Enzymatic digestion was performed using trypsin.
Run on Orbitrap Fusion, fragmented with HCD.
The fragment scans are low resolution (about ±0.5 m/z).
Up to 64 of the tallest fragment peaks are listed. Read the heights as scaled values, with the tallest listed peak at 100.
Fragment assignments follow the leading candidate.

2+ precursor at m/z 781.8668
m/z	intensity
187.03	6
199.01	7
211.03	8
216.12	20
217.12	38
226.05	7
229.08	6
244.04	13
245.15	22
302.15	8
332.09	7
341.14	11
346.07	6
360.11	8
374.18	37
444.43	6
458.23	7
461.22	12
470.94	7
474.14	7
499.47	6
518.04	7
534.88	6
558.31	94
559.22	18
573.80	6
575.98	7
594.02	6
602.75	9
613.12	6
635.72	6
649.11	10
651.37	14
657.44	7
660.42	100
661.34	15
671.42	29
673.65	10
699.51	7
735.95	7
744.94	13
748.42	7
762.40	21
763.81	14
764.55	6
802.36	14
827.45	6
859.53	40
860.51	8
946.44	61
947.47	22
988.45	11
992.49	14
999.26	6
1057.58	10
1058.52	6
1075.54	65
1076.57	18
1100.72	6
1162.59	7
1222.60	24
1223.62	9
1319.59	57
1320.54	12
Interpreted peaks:
360.11,y4
461.22,y5
558.31,y6
671.42,y7
802.36,y8
859.53,y9
946.44,y10
1075.54,y11
1222.60,y12
1319.59,y13
660.42,y13(2+)
244.04,b2
341.14,b3
229.08,y2-NH3
1057.58,y11-H2O
602.75,y12-H2O(2+)
651.37,y13-H2O(2+)
226.05,b2-H2O
988.45,b9-NH3
216.12,a2
559.22,y6 M+1
860.51,y9 M+1
947.47,y10 M+1
1076.57,y11 M+1
1223.62,y12 M+1
1320.54,y13 M+1
Likeliest peptide: NEPFESGMLPTGGAR
Est. probability: 0.99
Modifications: none | Formula: C66H103N19O23S | Share of listed intensity explained: 64% | Cleavages seen: 10 of 14 | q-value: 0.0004 | Precursor neutral mass: 1561.719 Da | Order not fixed by the main ion series: N1-E2, G12-R15